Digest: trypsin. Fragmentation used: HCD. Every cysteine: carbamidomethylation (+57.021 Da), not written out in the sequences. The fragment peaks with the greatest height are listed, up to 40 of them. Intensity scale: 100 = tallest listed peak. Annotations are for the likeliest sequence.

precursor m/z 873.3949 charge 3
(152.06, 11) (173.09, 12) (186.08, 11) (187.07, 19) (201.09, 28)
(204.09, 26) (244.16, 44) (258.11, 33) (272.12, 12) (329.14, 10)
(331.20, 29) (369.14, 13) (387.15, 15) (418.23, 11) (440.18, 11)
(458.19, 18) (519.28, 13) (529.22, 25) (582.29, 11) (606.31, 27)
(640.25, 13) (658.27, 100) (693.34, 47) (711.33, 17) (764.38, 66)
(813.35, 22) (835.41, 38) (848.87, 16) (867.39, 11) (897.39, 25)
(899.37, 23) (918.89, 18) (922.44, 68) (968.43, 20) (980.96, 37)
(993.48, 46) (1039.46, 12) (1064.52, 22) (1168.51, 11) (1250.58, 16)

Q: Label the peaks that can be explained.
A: 244.16 (y2), 331.20 (y3), 418.23 (y4), 519.28 (y5), 606.31 (y6), 693.34 (y7), 764.38 (y8), 835.41 (y9), 922.44 (y10), 993.48 (y11), 1064.52 (y12), 1250.58 (y14), 980.96 (y22(2+)), 201.09 (b2), 258.11 (b3), 387.15 (b4), 458.19 (b5), 529.22 (b6), 658.27 (b7), 899.37 (b10), 1168.51 (b13), 369.14 (b4-H2O), 440.18 (b5-H2O), 640.25 (b7-H2O), 173.09 (a2), 867.39 (precursor-H2O(3+)), 187.07 (internal-EG), 272.12 (internal-EAA), 329.14 (internal-GEAA)

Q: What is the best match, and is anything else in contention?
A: AEGEAAEPGSPTAAEGEAASAASSTSSPK (confident, 99%)

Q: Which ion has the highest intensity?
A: m/z 658.27 corresponds to b7, i.e. the first 7 residues (AEGEAAE), charge 1+.

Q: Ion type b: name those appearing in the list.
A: b2, b3, b4, b5, b6, b7, b10 and b13.